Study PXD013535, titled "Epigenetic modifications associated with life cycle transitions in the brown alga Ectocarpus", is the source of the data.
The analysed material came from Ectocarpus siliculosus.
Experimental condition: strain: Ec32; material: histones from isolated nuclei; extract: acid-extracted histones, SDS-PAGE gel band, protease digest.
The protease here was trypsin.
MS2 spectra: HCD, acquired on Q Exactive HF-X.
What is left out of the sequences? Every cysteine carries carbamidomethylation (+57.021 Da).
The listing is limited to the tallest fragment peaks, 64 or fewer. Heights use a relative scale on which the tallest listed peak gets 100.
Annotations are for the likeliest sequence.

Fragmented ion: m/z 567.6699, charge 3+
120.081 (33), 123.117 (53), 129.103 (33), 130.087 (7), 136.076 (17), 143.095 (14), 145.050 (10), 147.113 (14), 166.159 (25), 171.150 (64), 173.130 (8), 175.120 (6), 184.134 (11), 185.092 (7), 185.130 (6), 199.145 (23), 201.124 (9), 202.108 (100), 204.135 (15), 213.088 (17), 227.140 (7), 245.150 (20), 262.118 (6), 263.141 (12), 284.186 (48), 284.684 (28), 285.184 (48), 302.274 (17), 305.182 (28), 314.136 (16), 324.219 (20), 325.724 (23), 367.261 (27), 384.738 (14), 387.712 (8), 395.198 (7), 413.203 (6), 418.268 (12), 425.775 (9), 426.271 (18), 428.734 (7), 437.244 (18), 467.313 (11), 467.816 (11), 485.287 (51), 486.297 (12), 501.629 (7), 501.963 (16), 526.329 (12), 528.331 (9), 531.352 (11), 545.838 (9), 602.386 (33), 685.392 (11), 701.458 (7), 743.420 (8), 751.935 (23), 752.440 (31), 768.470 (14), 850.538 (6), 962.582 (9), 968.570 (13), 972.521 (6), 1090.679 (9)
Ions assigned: 120.081: Imm-F; 129.103: y1-H2O; 130.087: y1-NH3; 147.113: y1; 171.150: a2; 199.145: b2; 201.124: y4-NH3++; 204.135: y2; 305.182: y3; 314.136: int. PDT; 413.203: int. VPDT; 418.268: y4; 501.629: y14+++; 531.352: y5; 545.838: y10++; 602.386: y6; 701.458: y7; 743.420: y14-NH3++; 751.935: y14++; 752.440: y14++ iso1
Peptide call: VVPDTVKNFVALITGK
P(correct): 99%
Chemical formula: C79H133N19O22
Calculated monoisotopic mass: 1699.9873 Da
Precursor mass error: +0.4 ppm
Matched intensity: 33%
Protein match: Peptidyl-prolyl cis-trans isomerase (Esi_0042_0094, D7G0Y5)
Location: 123-138
Species: Ectocarpus siliculosus
Measured neutral mass: 1699.988 Da
Residues whose order the peaks leave open: P3-V6, K7-F9